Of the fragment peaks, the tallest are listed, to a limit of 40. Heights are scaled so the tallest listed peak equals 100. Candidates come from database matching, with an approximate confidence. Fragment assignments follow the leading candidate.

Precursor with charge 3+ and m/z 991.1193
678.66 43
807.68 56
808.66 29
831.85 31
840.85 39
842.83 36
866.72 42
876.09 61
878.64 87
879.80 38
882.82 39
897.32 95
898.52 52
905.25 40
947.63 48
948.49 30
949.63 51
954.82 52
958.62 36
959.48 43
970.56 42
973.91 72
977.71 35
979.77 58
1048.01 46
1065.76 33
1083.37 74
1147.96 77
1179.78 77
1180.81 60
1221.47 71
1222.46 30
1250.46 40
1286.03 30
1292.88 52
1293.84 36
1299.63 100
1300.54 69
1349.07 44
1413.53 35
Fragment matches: 678.66 [y6]; 807.68 [y7]; 878.64 [y8]; 949.63 [y9]; 1179.78 [y11]; 1292.88 [y12]; 882.82 [y16^2]; 840.85 [b14^2]; 897.32 [b15^2]; 954.82 [b16^2]; 1083.37 [b19^2]; 1147.96 [b20^2]; 1221.47 [b21^2]; 1349.07 [b24^2]; 1413.53 [b25^2]; 808.66 [y7 iso1]; 879.80 [y8 iso1]; 1180.81 [y11 iso1]; 1293.84 [y12 iso1]
Top candidate: EEEQQQHAVEDVEQLDDAAEFGVVEK
Assignment confidence: good, 90%
Modifications: none; Formula: C125H191N33O51; Calculated mass: 2970.3367 Da; Precursor mass error: -0.2 ppm; Explained intensity: 52%; Bonds covered: 11 of 25; Measured neutral mass: 2970.336 Da

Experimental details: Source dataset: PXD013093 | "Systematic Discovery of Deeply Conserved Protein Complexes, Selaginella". Taxonomy: Selaginella moellendorffii. Sample details: run type: fraction series; material: green tissue; extract: native protein extract, size exclusion chromatography; fraction: SEC fraction 05. Peptides were produced with trypsin as the protease. The mass spectrometer was Orbitrap Fusion Lumos. The fragment scans are low resolution (about ±0.5 m/z).